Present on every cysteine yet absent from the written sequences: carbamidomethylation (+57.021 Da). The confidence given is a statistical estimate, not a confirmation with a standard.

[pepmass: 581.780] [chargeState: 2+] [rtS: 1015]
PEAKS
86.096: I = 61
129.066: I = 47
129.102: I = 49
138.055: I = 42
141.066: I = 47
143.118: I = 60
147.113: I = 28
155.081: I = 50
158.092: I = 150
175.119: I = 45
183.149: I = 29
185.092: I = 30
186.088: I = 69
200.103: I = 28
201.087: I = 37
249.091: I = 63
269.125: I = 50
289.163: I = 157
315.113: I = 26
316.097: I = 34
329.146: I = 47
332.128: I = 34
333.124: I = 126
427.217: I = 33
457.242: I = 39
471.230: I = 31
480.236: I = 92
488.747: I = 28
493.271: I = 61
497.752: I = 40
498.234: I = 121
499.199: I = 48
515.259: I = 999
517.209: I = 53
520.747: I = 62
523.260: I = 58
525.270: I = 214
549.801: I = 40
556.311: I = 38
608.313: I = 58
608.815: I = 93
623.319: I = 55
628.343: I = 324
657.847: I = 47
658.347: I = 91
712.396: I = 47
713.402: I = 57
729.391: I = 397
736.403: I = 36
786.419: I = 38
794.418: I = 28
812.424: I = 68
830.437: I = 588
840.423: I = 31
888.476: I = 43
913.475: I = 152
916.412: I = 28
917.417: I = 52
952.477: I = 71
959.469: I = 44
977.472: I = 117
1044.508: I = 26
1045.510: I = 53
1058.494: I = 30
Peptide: NAM[Oxidation]TTLPENR, 99%
Modifications: oxidation on M3
Molecular formula: C46H79N15O18S
Monoisotopic mass: 1161.5448 Da
Matched intensity: 64%
From protein: Photosynthetic NDH subunit of lumenal location 2 (KIW84_023471, A0A9D4YFL2)
Position in protein: 152-161
Organism: Pisum sativum
Observed mass: 1161.545 Da
Order not fixed by the main ion series: N1-A2, P7-E8
Peak annotations:
immonium L/I: 86.096
a2: 158.092
y1: 175.119
b2: 186.088
int(M[Oxidation]T): 249.091
b3-64: 269.125
y2: 289.163
b3-18: 315.113
b3-17: 316.097
b3: 333.124
y8-18(2+): 480.236
y4-17: 498.234
y4: 515.259
b5-18: 517.209
y5: 628.343
y6: 729.391
y7-18: 812.424
y7: 830.437
y8-64: 913.475
y8-18: 959.469
y8: 977.472
Probably mixed in: KAGAEVVGISGDNTASHK, charge 3, m/z 580.97; its peaks: y1 147.113, b5 457.242, b6 556.311, b8 712.396, y9 916.412

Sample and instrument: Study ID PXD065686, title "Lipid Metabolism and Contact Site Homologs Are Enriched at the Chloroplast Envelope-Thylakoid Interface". Taxon: Lathyrus oleraceus. The sample: material: chloroplast membrane fraction; extract: sucrose gradient membrane fraction, in-gel tryptic digest. The peptides result from digestion with trypsin. Tandem mass spectra were obtained on Orbitrap Eclipse.